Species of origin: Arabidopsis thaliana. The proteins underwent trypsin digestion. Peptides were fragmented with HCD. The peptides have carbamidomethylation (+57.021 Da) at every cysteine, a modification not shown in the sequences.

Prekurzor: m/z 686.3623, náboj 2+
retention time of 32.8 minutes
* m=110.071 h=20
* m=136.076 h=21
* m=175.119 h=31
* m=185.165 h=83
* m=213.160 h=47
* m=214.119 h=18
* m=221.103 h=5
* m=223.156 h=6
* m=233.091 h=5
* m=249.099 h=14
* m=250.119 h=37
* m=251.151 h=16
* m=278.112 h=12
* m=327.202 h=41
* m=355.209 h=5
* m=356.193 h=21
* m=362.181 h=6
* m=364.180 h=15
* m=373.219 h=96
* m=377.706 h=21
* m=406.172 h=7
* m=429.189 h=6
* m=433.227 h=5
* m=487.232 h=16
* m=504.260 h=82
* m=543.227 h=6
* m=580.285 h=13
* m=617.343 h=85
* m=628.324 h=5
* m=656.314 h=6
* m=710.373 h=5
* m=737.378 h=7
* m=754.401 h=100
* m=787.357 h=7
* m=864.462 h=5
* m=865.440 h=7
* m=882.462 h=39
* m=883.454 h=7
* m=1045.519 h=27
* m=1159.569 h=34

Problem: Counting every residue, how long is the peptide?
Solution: It contains 11 residues.

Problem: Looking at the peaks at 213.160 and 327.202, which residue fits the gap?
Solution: With a residue mass of 114.043, asparagine (N) matches the gap of 114.042.

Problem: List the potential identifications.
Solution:
1. LVNYQHLMPTR	confident

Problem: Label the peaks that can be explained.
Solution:
110.071: immonium H
136.076: immonium Y
175.119: y1
185.165: a2
213.160: b2
214.119: int. VN
223.156: int. HL-CO
250.119: int. NY-CO
251.151: int. HL
278.112: int. NY
327.202: b3
355.209: y3-H2O
356.193: y3-NH3
373.219: y3
377.706: y6(2+)
406.172: int. NYQ
429.189: int. YQH
487.232: y4-NH3
504.260: y4
543.227: int. NYQH
580.285: y9(2+)
617.343: y5
737.378: b6-H2O
754.401: y6
865.440: y7-NH3
882.462: y7
1045.519: y8
1159.569: y9

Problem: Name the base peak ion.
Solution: At m/z 754.401: y6, corresponding to the last 6 residues (HLMPTR), charge 1+.

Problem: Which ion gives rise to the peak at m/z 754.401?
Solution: The ion at m/z 754.401 is y6, corresponding to the last 6 residues (HLMPTR), charge 1+.

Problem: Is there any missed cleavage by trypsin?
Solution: None were missed.

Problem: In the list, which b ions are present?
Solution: b2 and b3.